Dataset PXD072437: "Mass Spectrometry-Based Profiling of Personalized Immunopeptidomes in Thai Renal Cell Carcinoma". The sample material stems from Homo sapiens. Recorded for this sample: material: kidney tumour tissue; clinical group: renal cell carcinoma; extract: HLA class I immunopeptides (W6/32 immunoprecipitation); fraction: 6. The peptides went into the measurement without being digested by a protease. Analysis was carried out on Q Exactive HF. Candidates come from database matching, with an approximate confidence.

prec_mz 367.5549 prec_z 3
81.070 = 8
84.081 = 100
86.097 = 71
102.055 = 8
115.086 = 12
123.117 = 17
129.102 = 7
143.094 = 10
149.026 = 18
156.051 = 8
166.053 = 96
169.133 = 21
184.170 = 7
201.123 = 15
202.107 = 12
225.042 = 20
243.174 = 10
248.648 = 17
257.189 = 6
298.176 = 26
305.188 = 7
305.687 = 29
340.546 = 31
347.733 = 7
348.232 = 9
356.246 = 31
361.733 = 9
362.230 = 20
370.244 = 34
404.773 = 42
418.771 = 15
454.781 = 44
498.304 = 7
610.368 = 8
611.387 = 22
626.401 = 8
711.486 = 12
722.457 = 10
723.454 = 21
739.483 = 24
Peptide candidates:
1. KIRDLLPVM(ox)	0.99
Calculated mass: 1099.6424 Da
Precursor mass error: +0.5 ppm
Cleavages seen: 4 of 8
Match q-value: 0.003
Stretches of unproven order: K1-L5
Fragment matches: 84.081 (imm K-17) | 166.053 (y1) | 86.097 (imm L/I) | 370.244 (b6(2+)) | 298.176 (y3-64) | 739.483 (b6) | 248.648 (b4-17(2+)) | 201.123 (y2-64) | 418.771 (b7(2+)) | 711.486 (a6) | 722.457 (b6-17) | 361.733 (b6-17(2+)) | 626.401 (b5) | 102.055 (y1-64) | 305.188 (b5-17(2+)) | 498.304 (int(IRDL))